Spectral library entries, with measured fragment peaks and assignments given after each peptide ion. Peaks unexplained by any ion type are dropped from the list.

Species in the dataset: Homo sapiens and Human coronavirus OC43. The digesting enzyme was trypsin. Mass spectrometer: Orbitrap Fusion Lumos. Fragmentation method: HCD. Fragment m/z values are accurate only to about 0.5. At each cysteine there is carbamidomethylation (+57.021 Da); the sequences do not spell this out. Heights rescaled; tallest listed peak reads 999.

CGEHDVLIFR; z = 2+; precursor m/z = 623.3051
120.09=58 = imm F
175.06=196 = y1
190.04=51 = a2
218.06=107 = b2
305.17=66 = y2-NH3
322.14=159 = y2
329.14=48 = b3-H2O
347.11=145 = b3
435.24=186 = y3
450.35=553 = y7++
456.15=94 = a4
484.16=106 = b4
505.96=85 = y8-H2O++
543.43=159 = y9++
548.30=260 = y4
549.30=51 = y4 isotope
581.20=46 = b5-H2O
599.17=161 = b5
614.68=999 = parent-H2O++
647.30=262 = y5
648.20=73 = y5 isotope
698.16=120 = b6
762.36=527 = y6
763.40=120 = y6 isotope
811.24=143 = b7
899.42=305 = y7
900.40=97 = y7 isotope
924.49=88 = b8
1028.42=54 = y8
Posterior probability: 0.99

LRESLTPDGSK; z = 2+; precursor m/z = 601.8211
129.08=478 = y1-H2O
130.02=502 = y1-NH3
147.12=724 = y1
234.14=369 = y2
291.18=895 = y3
485.23=319 = y5-H2O
503.21=727 = y5
504.23=287 = y5 isotope
592.74=999 = parent-H2O++
682.30=292 = b6-H2O
700.31=852 = b6 or y7-NH3
717.26=558 = y7
912.43=832 = b8
913.37=478 = b8 isotope
969.57=348 = b9
Posterior probability: 0.98